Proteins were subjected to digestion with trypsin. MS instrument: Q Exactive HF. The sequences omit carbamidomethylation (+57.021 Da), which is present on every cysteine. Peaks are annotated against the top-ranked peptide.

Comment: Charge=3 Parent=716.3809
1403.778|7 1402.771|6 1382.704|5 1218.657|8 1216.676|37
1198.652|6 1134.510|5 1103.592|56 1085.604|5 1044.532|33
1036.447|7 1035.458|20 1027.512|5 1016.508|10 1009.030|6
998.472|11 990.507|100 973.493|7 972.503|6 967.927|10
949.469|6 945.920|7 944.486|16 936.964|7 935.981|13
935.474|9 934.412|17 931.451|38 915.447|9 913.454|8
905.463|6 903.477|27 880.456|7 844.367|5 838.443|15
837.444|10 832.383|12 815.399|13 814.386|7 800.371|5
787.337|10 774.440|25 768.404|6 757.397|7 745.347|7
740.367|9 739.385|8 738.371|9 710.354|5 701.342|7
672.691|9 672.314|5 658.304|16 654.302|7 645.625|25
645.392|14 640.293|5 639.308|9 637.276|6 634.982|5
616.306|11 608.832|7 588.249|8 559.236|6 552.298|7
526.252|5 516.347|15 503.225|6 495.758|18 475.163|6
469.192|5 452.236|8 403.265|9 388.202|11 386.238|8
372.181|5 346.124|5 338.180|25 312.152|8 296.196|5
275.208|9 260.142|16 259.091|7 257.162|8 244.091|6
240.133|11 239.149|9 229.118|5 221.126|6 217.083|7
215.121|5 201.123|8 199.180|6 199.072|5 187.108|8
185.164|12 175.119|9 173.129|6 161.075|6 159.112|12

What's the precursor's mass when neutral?
2146.121 Da, from (m/z − 1.00728) × 3.

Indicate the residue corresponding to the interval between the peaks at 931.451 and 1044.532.
gap=113.081; residue=leucine or isoleucine (L/I); residue mass=113.084

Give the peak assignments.
159.112: internal SV-CO
173.129: internal IS-CO
187.108: internal SV
199.072: internal ES-H2O
201.123: internal IS
217.083: internal ES
229.118: internal DI
244.091: internal QD
257.162: internal KQ
259.091: internal EE
260.142: b2
275.208: y2
346.124: internal SEE
386.238: y3-NH3
388.202: b3
403.265: y3
452.236: y7(2+)
475.163: internal SEEE
495.758: y8(2+)
503.225: b4
516.347: y4
552.298: y9(2+)
608.832: y10(2+)
616.306: b5
645.392: y5
745.347: b6
757.397: y6-NH3
774.440: y6
814.386: b7-H2O
832.383: b7
880.456: y15(2+)
903.477: y7
913.454: b8-H2O
931.451: b8
935.981: y16-NH3(2+)
936.964: b16(2+)
944.486: y16(2+)
972.503: y8-H2O
973.493: y8-NH3
990.507: y8
1027.512: b9-NH3
1044.532: b9
1103.592: y9
1198.652: y10-H2O
1216.676: y10
1402.771: y12
1403.778: y12 isotope

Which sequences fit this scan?
MKQDIESVLISEEEIQKK (prob. 99%)

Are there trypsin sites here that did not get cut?
2; cleavage was missed after K2 and K17.

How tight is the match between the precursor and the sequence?
Calculation gives m/z 716.3803, hence an error of +0.8 ppm.

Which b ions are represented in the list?
b2, b3, b4, b5, b6, b7, b8, b9 and b16.